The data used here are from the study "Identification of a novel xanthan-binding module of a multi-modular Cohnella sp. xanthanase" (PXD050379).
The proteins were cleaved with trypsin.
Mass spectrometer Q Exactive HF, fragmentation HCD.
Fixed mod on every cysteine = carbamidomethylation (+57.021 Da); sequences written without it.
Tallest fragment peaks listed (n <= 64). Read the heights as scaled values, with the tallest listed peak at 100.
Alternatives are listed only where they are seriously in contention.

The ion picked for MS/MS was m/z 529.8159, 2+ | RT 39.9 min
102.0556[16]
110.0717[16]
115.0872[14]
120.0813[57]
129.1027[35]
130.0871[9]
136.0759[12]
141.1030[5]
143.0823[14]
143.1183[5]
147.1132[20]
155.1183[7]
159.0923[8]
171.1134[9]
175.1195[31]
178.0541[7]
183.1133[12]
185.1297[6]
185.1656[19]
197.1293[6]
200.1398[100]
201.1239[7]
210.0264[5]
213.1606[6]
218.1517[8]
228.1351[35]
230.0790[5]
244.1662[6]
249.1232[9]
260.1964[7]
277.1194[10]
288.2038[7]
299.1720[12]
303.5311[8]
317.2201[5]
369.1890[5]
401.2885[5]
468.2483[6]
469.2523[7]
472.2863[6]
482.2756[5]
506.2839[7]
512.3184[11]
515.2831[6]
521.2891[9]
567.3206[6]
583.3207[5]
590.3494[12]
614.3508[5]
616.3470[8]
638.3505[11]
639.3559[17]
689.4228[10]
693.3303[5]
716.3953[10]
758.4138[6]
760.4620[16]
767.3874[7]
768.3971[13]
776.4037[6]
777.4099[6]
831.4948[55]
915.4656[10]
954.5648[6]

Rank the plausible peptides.
* NIAAVTTAVAK - near certain

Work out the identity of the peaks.
y1 147.11, y2 218.15, y3 317.22, y6 590.35, y7 689.42, y8 760.46, y9 831.49, b2 228.14, b3 299.17, y1-H2O 129.10, y1-NH3 130.09, y2-NH3 201.12, a2 200.14

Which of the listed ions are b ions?
b2 and b3.

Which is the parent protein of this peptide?
histidine kinase (KB449_13780, A0ABT6TGS6, Cohnella hashimotonis), residues 208 to 218.

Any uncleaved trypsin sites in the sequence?
Zero missed sites.

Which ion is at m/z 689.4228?
m/z 689.4228 is due to y7, that is, the last 7 residues (VTTAVAK), charge 1+.